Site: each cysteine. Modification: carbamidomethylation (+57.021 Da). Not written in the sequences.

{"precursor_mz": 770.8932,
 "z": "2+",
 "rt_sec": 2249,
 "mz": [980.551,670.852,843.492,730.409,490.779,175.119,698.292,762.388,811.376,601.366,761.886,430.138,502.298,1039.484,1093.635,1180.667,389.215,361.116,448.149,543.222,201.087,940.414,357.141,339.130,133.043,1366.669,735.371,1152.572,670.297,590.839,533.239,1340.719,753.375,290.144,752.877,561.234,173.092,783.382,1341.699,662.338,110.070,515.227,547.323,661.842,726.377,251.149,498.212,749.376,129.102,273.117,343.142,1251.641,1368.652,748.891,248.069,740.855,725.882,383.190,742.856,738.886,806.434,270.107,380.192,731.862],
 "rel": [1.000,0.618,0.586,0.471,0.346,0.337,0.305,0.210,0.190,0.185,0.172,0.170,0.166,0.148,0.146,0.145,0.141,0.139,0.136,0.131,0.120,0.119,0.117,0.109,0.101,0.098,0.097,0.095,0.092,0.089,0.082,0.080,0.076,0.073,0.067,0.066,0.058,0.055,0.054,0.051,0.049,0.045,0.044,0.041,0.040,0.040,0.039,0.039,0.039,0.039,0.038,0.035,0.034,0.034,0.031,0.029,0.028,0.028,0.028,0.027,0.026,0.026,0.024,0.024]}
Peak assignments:
* 110.07 = imm(H)
* 133.04 = imm(C(cam))
* 173.09 = a2+
* 175.12 = y1+
* 201.09 = b2+
* 248.07 = CS internal
* 251.15 = IH internal
* 273.12 = y2-NH3+
* 290.14 = y2+
* 361.12 = b3+
* 380.19 = HLE internal
* 389.22 = y3+
* 430.14 = b4-H2O+
* 448.15 = b4+
* 490.78 = y8++
* 498.21 = CSIH internal
* 502.30 = y4+
* 533.24 = a5+
* 543.22 = b5-H2O+
* 547.32 = y9++
* 561.23 = b5+
* 590.84 = y10++
* 601.37 = y5+
* 661.84 = y11-H2O++
* 662.34 = y11-NH3++
* 670.30 = a6+
* 670.85 = y11++
* 698.29 = b6+
* 730.41 = y6+
* 735.37 = y12++
* 761.89 = p-H2O++
* 762.39 = p-H2O++ iso1
* 783.38 = a7+
* 811.38 = b7+
* 843.49 = y7+
* 940.41 = b8+
* 980.55 = y8+
* 1039.48 = b9+
* 1093.64 = y9+
* 1152.57 = b10+
* 1180.67 = y10+
* 1251.64 = b11+
* 1366.67 = b12+
Leading candidate: AECSIHLEVIVDR [0.99]
Modified residues: only the fixed ones; Monoisotopic mass: 1539.7715 Da; Intensity explained: 88%; Measured neutral mass: 1539.772 Da; Residues whose order the peaks leave open: none

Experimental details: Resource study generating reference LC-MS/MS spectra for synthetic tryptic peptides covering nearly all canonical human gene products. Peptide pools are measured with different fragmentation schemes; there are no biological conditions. Sample conditions: run type: standard. Fragmentation type: HCD. No biological sample was used; the peptides were synthesised.